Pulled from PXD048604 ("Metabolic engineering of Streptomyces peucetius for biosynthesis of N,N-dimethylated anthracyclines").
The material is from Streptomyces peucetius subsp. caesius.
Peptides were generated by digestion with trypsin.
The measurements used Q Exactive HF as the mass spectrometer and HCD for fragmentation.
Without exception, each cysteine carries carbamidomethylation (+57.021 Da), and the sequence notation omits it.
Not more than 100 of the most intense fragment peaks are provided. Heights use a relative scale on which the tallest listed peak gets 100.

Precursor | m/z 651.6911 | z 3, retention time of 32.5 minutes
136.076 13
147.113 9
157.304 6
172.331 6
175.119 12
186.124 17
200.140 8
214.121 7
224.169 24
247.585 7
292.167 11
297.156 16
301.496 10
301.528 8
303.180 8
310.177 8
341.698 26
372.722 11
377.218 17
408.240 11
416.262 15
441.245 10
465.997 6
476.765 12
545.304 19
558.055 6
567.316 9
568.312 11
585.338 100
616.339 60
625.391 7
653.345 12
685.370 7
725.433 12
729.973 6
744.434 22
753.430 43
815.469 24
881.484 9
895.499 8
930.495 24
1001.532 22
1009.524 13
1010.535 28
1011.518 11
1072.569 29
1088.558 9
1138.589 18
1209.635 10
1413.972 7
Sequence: RVLTDPAQAADAKAELAGR (confidence 99%)
Mods: none
Molecular formula: C82H141N27O28
Calculated monoisotopic mass: 1952.0439 Da
Explained intensity: 69%
Backbone bonds with an ion: 13 of 18
Neutral mass: 1952.051 Da
Marked peaks:
m/z 175.119: y1
m/z 200.140: AK internal
m/z 297.156: PAQ internal
m/z 303.180: y3
m/z 341.698: b6²⁺
m/z 372.722: y7²⁺
m/z 377.218: b7²⁺
m/z 408.240: y8²⁺
m/z 416.262: y4
m/z 441.245: b8²⁺
m/z 476.765: b9²⁺
m/z 545.304: y5
m/z 567.316: b5-H2O
m/z 568.312: b5-NH3
m/z 585.338: b5
m/z 616.339: y6
m/z 725.433: a7
m/z 744.434: y7
m/z 753.430: b7
m/z 815.469: y8
m/z 881.484: b8
m/z 930.495: y9
m/z 1001.532: y10
m/z 1072.569: y11
m/z 1138.589: b11
m/z 1209.635: b12